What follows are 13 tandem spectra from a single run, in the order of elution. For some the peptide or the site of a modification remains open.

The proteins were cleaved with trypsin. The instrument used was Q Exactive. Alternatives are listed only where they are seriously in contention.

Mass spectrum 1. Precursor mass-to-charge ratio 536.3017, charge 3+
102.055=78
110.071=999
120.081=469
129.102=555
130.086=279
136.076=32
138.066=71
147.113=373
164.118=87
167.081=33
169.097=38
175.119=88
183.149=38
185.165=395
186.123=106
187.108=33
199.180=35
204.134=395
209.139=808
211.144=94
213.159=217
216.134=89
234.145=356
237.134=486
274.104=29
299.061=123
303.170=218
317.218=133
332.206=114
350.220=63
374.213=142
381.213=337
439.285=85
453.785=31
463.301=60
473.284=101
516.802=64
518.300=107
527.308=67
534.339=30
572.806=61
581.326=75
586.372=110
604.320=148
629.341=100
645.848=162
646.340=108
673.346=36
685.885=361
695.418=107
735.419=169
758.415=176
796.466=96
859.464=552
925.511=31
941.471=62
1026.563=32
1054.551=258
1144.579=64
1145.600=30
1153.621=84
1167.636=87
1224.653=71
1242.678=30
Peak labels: y1 +K (147.113); y2 +G (204.134); y3 +L (317.218); y10(2+) (572.806); y11(2+) +L (629.341); y12(2+) +L (685.885); y13(2+) +V (735.419); b2 +HV (237.134); b3 +L (350.220); b4 +L (463.301); b5 +A (534.339); b9(2+) (516.802); b10(2+) +E (581.326); b11(2+) +E (645.848); y1-H2O (129.102); y1-NH3 (130.086); y2-H2O (186.123); y2-NH3 (187.108); b3-H2O (332.206); a2 (209.139); internal VL-CO (185.165); internal VL (213.159); immonium E (102.055); immonium H (110.071)
Candidate: HVLLAIRNDEELGK (confidence 99%)
PTMs: none | Chemical formula: C70H119N21O22 | Bond coverage: 10 of 13 | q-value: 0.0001

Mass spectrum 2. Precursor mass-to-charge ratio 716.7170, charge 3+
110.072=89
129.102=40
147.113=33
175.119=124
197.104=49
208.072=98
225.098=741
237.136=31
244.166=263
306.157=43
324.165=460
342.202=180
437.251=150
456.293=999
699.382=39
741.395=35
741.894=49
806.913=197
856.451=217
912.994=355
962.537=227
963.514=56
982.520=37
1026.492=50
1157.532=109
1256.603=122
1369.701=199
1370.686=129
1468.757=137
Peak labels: y1 +R (175.119); y4 +PAL (456.293); y9 (982.520); y14(2+) (741.395); y15(2+) +M (806.913); y16(2+) +V (856.451); y17(2+) +I (912.994); y18(2+) +V (962.537); b2 +SH (225.098); b3 +V (324.165); b4 +I (437.251); b3-H2O (306.157); a2 (197.104); internal HV (237.136); immonium H (110.072); y14(2+) M+1 (741.894)
Candidate: SHVIVMGATNRPNSIDPALR (confidence 90%)
PTMs: none | Chemical formula: C91H154N30O28S | Bond coverage: 8 of 19 | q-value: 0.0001

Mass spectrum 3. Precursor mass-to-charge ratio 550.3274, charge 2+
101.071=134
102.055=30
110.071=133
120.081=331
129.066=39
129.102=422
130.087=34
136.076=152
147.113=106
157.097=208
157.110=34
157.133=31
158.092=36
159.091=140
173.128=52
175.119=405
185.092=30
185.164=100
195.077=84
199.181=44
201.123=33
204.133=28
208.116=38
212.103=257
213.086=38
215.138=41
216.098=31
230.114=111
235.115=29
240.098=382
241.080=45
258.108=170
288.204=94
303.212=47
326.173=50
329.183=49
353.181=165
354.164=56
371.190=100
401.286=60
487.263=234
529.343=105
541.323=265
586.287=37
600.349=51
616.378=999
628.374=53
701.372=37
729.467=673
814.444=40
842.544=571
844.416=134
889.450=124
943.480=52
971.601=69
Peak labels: y1 +R (175.119); y2 +I (288.204); y3 +L (401.286); y4 +Q (529.343); y5 +S (616.378); y6 +I (729.467); y7 +I (842.544); y8 +E (971.601); b2 +QE (258.108); b3 +I (371.190); y1-H2O (157.110); y1-NH3 (158.092); b2-H2O (240.098); b2-NH3 (241.080); b3-H2O (353.181); b3-NH3 (354.164); a1 (101.071); a2 (230.114); precursor-H2O(2+) (541.323); internal IS-CO (173.128); internal IS (201.123); internal SQ (216.098); internal ISQ (329.183); immonium E (102.055)
Candidate: QEIISQLIR (confidence 99%)
PTMs: none | Chemical formula: C48H86N14O15 | Bond coverage: 8 of 8 | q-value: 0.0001

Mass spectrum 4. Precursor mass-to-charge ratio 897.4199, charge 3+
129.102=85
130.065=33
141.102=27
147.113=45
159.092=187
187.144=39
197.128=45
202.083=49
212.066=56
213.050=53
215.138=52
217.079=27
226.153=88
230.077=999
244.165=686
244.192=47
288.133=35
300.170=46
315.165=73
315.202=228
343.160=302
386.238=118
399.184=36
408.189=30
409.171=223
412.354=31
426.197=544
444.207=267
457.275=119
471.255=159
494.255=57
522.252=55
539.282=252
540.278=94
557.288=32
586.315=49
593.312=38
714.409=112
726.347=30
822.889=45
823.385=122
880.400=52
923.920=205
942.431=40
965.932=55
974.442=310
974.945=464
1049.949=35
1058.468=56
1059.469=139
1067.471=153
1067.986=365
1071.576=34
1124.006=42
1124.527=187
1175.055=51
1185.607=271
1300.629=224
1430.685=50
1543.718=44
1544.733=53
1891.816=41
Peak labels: y1 +K (147.113); y2 +P (244.165); y3 +A (315.202); y4 +A (386.238); y5 +A (457.275); y6 +E (586.315); y7 +K (714.409); y10 +DEI (1071.576); y12 +GG (1185.607); y12(2+) (593.312); y13 +D (1300.629); y15 +NE (1543.718); y16(2+) +T (822.889); y17(2+) +D (880.400); y18(2+) +S (923.920); y19(2+) +T (974.442); y20(2+) +W (1067.471); y21(2+) +L (1124.006); b2 +DN (230.077); b3 +L (343.160); b4 +T (444.207); b5 +L (557.288); y1-H2O (129.102); y2-H2O (226.153); y19-NH3(2+) (965.932); y20-H2O(2+) (1058.468); b2-H2O (212.066); b2-NH3 (213.050); b4-H2O (426.197); b5-H2O (539.282); b6-NH3 (726.347); a2 (202.083); a3 (315.165); internal LT-CO (187.144); internal LT-H2O (197.128); internal LT (215.138); internal WT (288.133); internal LW (300.170); immonium W (159.092); y19(2+) M+1 (974.945); y15 M+1 (1544.733)
Candidate: DNLTLWTSDTNEDGGDEIKEAAAPK (confidence 99%)
PTMs: none | Chemical formula: C113H176N30O46 | Bond coverage: 19 of 24 | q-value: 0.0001

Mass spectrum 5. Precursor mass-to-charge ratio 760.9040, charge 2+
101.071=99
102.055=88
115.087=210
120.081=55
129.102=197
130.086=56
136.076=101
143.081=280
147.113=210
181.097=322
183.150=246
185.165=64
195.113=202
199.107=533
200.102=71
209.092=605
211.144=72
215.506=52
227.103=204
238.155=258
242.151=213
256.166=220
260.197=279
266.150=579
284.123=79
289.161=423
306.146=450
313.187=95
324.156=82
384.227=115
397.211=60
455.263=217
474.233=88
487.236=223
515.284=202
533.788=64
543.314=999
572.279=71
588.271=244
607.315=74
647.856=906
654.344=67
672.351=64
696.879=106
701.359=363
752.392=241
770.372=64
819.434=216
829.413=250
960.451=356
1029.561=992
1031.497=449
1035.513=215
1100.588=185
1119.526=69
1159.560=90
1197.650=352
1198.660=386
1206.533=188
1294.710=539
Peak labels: y1 +K (147.113); y2 +L (260.197); y5 +PGE (543.314); y6 +E (672.351); y9 +PLF (1029.561); y9(2+) (515.284); y11 +PA (1197.650); y12 +P (1294.710); y12(2+) (647.856); b2 +EP (227.103); b3 +P (324.156); y1-H2O (129.102); y1-NH3 (130.086); y6-H2O (654.344); b2-H2O (209.092); b3-H2O (306.146); b5-H2O (474.233); a1 (102.055); a2 (199.107); precursor-NH3(2+) (752.392); internal PL-CO (183.150); internal PP (195.113); internal PL (211.144); internal PPA (266.150); internal EPG (284.123); internal PGEL (397.211); immonium F (120.081); y11 M+1 (1198.660)
Candidate: EPPPAPLFEPGELK (confidence 99%)
PTMs: none | Chemical formula: C72H109N15O21 | Bond coverage: 7 of 13 | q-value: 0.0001

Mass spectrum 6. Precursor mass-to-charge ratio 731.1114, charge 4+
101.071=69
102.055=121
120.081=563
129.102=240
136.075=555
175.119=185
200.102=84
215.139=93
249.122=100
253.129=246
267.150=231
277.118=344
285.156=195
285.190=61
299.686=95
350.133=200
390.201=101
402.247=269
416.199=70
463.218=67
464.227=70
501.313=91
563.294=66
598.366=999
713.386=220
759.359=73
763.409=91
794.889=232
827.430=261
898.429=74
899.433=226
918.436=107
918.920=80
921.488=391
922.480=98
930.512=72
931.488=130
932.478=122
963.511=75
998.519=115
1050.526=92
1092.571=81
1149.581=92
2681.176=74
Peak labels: y1 +R (175.119); y3 +VQ (402.247); y4 +V (501.313); y5 +P (598.366); y5(2+) (299.686); y6 +D (713.386); y7 +N (827.430); b2 +FE (277.118); b3 +L (390.201); b12(2+) (759.359); b13(2+) +A (794.889); b8-NH3 (998.519); b15-NH3(2+) (918.436); a2 (249.122); immonium Q (101.071); immonium E (102.055); immonium F (120.081); immonium Y (136.075)
Candidate: FELFVNKHEVC[Carbamidomethyl]NAYTELNDPVVQR (confidence 90%)
PTMs: carbamidomethylation on C11 | Chemical formula: C130H197N35O40S | Bond coverage: 10 of 23 | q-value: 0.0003

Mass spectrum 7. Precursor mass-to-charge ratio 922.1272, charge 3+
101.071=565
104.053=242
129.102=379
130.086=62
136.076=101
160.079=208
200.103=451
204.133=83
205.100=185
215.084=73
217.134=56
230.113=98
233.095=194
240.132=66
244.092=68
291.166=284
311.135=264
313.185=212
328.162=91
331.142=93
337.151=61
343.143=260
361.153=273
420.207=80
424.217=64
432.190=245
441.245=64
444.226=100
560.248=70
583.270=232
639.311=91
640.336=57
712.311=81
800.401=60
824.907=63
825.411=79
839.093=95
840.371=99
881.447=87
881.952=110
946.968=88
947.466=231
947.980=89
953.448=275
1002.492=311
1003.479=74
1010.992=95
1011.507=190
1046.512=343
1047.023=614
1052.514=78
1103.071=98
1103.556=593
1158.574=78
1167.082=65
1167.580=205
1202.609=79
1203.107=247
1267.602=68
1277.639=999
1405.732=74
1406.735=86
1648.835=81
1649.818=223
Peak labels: y2 +GK (204.133); y3 +S (291.166); y4 +E (420.207); y5 +Y (583.270); y6 +E (712.311); y7 +Q (840.371); y8 +I (953.448); y9 +V (1052.514); y11 +PQ (1277.639); y11(2+) (639.311); y12 +K (1405.732); y14 +NE (1648.835); y14(2+) (824.907); y15(2+) +I (881.447); y16(2+) +M (946.968); y17(2+) +Q (1010.992); y18(2+) +A (1046.512); y19(2+) +L (1103.071); y20(2+) +Q (1167.082); y21(2+) +A (1202.609); b2 +MT (233.095); b3 +Q (361.153); b4 +A (432.190); b5 +Q (560.248); b9 (1003.479); y1-H2O (129.102); y1-NH3 (130.086); y17-NH3(2+) (1002.492); y20-NH3(2+) (1158.574); b2-H2O (215.084); b3-H2O (343.143); a2 (205.100); internal QA (200.103); internal TQ (230.113); internal NE (244.092); internal AQL (313.185); internal QAQ (328.162); internal AQM (331.142); internal QAQL (441.245); internal LAQM (444.226); immonium Q (101.071); immonium M (104.053); immonium Y (136.076); y14(2+) M+1 (825.411); y15(2+) M+1 (881.952); y18(2+) M+1 (1047.023); y12 M+1 (1406.735)
Candidate: MTQAQLAQMINEKPQVIQEYESGK (confidence 99%)
PTMs: none | Chemical formula: C118H194N32O40S2 | Bond coverage: 19 of 23 | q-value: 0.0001

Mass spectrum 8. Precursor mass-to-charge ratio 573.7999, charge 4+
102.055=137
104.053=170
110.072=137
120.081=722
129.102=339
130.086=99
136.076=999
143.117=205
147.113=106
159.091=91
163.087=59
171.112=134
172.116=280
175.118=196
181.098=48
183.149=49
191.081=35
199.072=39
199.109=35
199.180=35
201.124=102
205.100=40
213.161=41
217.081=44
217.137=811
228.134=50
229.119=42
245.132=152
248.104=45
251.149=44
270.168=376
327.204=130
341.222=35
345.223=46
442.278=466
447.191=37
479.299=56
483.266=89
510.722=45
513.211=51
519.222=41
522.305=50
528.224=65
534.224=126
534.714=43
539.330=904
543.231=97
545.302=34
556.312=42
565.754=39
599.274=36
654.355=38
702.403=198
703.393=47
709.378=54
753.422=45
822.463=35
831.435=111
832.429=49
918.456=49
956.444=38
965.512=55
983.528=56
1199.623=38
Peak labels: y1 +R (175.118); y3 +LG (345.223); y4 +P (442.278); y5 +P (539.330); y5(2+) (270.168); y6 +Y (702.403); y7 +E (831.435); y8 +S (918.456); b2 +MI (245.132); y5-NH3 (522.305); a2 (217.137); internal LG-CO (143.117); internal LG (171.112); internal PT-H2O (181.098); internal SE-H2O (199.072); internal PT (199.109); internal VE-CO (201.124); internal SE (217.081); internal VE (229.119); internal PTK (327.204); immonium E (102.055); immonium M (104.053); immonium F (120.081); immonium Y (136.076)
Candidate: MIPTKPMVVETFSEYPPLGR (confidence 90%)
PTMs: none | Chemical formula: C105H166N24O29S2 | Bond coverage: 8 of 19 | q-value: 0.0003

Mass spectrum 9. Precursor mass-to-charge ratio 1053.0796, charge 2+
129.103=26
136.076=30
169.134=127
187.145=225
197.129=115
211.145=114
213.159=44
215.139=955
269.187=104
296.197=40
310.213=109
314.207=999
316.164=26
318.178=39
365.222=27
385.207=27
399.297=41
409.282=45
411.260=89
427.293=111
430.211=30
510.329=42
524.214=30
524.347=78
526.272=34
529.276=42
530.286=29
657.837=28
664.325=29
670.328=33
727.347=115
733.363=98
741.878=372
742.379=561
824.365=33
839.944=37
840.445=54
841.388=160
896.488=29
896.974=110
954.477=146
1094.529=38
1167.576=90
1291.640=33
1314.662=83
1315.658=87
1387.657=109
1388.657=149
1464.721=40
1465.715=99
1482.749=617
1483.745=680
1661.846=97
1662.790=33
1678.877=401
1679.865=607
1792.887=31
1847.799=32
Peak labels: y3 +GNK (318.178); y5 +HA (526.272); y7 +GS (670.328); y8 +G (727.347); y9 +N (841.388); y10 +I (954.477); y12 +NV (1167.576); y13 +F (1314.662); y13(2+) (657.837); y15 +PA (1482.749); y15(2+) (741.878); y17 +PV (1678.877); y17(2+) (839.944); y18(2+) +L (896.488); b2 +TL (215.139); b3 +V (314.207); b4 +L (427.293); b5 +P (524.347); y1-H2O (129.103); y9-NH3 (824.365); y15-H2O (1464.721); y15-NH3 (1465.715); y15-NH3(2+) (733.363); y17-NH3 (1661.846); b2-H2O (197.129); b3-H2O (296.197); b4-H2O (409.282); a2 (187.145); a4 (399.297); internal LP (211.145); internal LV (213.159); internal VLP (310.213); internal PAF (316.164); internal PVPA (365.222); internal PAFN (430.211); internal PAFNV (529.276); y15(2+) M+1 (742.379); y17(2+) M+1 (840.445); y13 M+1 (1315.658); y15 M+1 (1483.745)
Candidate: TLVLPVPAFNVINGGSHAGNK (confidence 99%)
PTMs: none | Chemical formula: C95H153N27O27 | Bond coverage: 13 of 20 | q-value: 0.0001

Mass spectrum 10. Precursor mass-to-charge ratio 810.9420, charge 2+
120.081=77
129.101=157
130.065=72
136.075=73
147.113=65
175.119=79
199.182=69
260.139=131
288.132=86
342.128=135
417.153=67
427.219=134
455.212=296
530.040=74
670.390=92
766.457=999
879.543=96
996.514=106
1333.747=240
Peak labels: y1 +R (175.119); y7 (766.457); y8 +L (879.543); y12 (1333.747); b2 +TW (288.132); a2 (260.139); internal PED (342.128); internal PEDL (455.212)
Candidate: TWPEDLLPLQPVGR (confidence 50%); alternatively TWPEDIIPLQPVGR (confidence 20%); alternatively TWPEDILPLQPVGR (confidence 20%)

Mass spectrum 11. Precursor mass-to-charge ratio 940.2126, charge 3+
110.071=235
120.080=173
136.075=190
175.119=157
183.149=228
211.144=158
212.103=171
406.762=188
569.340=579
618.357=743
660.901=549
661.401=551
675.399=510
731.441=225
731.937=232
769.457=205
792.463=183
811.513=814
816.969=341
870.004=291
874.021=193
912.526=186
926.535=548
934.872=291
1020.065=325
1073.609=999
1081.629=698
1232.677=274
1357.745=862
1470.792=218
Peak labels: y7 (811.513); y8 +D (926.535); y9 +F (1073.609); y12 +GNI (1357.745); y14(2+) +IL (792.463); b10 (1081.629); b12(2+) +PG (618.357); b14(2+) +IL (731.441); b16(2+) +GN (816.969); internal PL-CO (183.149); internal PL (211.144); internal GPG (212.103); immonium F (120.080); b14(2+) M+1 (731.937)
Candidate: TRKPLSVELGPGILGNIFDGIQRPLK (confidence 90%)
PTMs: none | Chemical formula: C128H216N36O35 | Bond coverage: 7 of 25 | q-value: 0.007

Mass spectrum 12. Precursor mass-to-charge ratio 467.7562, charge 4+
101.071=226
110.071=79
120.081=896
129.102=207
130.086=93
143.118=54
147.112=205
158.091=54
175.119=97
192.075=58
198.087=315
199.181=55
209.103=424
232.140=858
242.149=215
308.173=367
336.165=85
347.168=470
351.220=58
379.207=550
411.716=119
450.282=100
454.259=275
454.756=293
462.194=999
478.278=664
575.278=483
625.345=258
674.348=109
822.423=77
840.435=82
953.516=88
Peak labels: y1 +R (175.119); y2 +G (232.140); y3 +D (347.168); y4 +D (462.194); y5 +L (575.278); y6 +V (674.348); b2 +AH (209.103); b3 +V (308.173); b4 +A (379.207); b5 +V (478.278); b6 +F (625.345); b8 +NT (840.435); b9 +L (953.516); y1-NH3 (158.091); b8-H2O (822.423); b8-H2O(2+) (411.716); a5 (450.282); internal LQ (242.149); immonium Q (101.071); immonium H (110.071); immonium F (120.081)
Candidate: AHVAVFNTLLQVLDDGR (confidence 99%)
PTMs: none | Chemical formula: C83H134N24O25 | Bond coverage: 13 of 16 | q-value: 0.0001

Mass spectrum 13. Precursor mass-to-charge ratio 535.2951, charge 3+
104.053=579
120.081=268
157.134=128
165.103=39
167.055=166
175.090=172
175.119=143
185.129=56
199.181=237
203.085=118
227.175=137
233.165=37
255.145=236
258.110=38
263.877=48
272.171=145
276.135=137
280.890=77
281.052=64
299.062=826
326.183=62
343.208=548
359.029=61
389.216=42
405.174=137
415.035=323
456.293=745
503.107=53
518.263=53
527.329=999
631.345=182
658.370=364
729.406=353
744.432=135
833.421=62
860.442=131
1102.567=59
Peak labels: y1 +R (175.119); y2 +P (272.171); y3 +A (343.208); y4 +I (456.293); y5 +A (527.329); y6 +M (658.370); y7 +A (729.406); y8 +M (860.442); y10 +EL (1102.567); b2 +LL (227.175); b5 +FQE (631.345); b6 +L (744.432); y2-NH3 (255.145); y3-NH3 (326.183); a2 (199.181); internal AI-CO (157.134); internal MA-CO (175.090); internal AI (185.129); internal MA (203.085); internal QE (258.110); internal FQ (276.135); internal LFQ (389.216); internal FQE (405.174); internal LFQE (518.263); immonium M (104.053); immonium F (120.081)
Candidate: LLFQELMAMAIAPR (confidence 99%)
PTMs: none | Chemical formula: C73H122N18O18S2 | Bond coverage: 11 of 13 | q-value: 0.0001